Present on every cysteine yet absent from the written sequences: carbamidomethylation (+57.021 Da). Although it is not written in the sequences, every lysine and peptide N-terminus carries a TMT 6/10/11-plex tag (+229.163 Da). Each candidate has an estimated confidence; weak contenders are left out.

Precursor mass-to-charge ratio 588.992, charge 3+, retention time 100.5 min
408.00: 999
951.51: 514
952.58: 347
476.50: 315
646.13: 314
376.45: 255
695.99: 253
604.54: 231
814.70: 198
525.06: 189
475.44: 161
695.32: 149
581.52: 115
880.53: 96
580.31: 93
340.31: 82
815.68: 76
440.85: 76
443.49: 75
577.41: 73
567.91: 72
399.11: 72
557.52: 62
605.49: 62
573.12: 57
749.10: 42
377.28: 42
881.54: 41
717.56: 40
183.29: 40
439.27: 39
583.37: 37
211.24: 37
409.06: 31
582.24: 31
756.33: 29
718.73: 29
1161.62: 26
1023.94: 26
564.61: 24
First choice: FNEEMAPIEVK [0.99]
Modifications: only the fixed ones
Molecular formula: C74[13C]8H131N15[15N]2O23S
Calculated mass: 1763.9534 Da
Bond coverage: 6 of 10
From protein: 3-ketoacyl-CoA thiolase, mitochondrial (Acaa2, Q8BWT1)
Residues: 199-209
Species: Mus musculus
Observed mass: 1763.954 Da
Cleavage: one end was not made by the enzyme
Order not shown by the fragments: F1-M5
Marked peaks:
mz,ion
376.45,y1
475.44,y2
604.54,y3
717.56,y4
814.70,y5
408.00,y5(2+)
443.49,y6(2+)
880.53,b5
440.85,b5(2+)
951.51,b6
476.50,b6(2+)
525.06,b7(2+)
1161.62,b8
581.52,b8(2+)
646.13,b9(2+)
564.61,y8-18(2+)
695.32,y10(2+) or b10(2+)
605.49,y3 iso1
815.68,y5 iso1
881.54,b5 iso1
952.58,b6 iso1

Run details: The sample comes from Mus musculus. Conditions of this sample: strain: Diversity Outbred; material: heart; mixed in run: 10 mice of ages 6, 12 and 18 months, both sexes. Peptides were produced with trypsin as the protease. Mass spectrometer Orbitrap Fusion, fragmentation CID. Expect fragment mass errors of up to 0.5 m/z.